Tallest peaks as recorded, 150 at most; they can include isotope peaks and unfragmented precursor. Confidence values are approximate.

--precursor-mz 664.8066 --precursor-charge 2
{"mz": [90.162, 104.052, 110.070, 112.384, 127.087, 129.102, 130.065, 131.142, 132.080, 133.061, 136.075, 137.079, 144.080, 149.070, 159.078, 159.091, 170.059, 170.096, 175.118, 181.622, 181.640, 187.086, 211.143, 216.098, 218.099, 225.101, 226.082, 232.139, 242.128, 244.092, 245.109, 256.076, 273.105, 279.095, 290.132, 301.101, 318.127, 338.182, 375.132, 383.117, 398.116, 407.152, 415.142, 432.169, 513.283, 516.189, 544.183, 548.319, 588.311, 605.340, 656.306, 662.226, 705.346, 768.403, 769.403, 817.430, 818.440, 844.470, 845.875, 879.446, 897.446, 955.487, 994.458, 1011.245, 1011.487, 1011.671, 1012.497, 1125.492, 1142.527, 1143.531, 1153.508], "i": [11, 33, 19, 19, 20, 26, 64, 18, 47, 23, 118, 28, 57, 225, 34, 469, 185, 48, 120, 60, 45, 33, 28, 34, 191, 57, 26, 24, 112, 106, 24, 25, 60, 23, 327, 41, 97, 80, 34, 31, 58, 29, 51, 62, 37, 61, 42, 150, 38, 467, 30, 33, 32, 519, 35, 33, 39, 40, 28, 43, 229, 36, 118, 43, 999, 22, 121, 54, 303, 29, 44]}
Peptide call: WMNEYGPIYR
Match probability: 0.99
Alternatives: none found
Modifications: none; Elemental formula: C62H85N15O16S; Monoisotopic mass: 1327.6019 Da; Bonds covered: 8 of 9; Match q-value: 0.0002; Stretches of unproven order: P7-I8
Annotated peaks: 104.052: imm. M; 136.075: imm. Y; 137.079: imm. Y+i; 159.091: imm. W; 175.118: y1; 211.143: PI internal; 216.098: NE-CO internal; 226.082: NE-H2O internal; 244.092: NE internal; 290.132: a2; 318.127: b2; 338.182: y2; 375.132: MNE internal; 415.142: b3-NH3; 432.169: b3; 544.183: b4-NH3; 548.319: y4; 588.311: y5-NH3; 605.340: y5; 768.403: y6; 769.403: y6+i; 897.446: y7; 994.458: y8-NH3; 1011.487: y8; 1012.497: y8+i; 1125.492: y9-NH3; 1142.527: y9; 1143.531: y9+i

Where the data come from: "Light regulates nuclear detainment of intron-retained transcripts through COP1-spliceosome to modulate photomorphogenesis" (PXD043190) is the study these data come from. Species: Arabidopsis thaliana. Sample conditions: genotype: DCS3 overexpression (HA tag); treatment: immunoprecipitation bait DCS3 (HA tag). Digestion: trypsin. Spectra were recorded on Orbitrap Fusion using HCD fragmentation.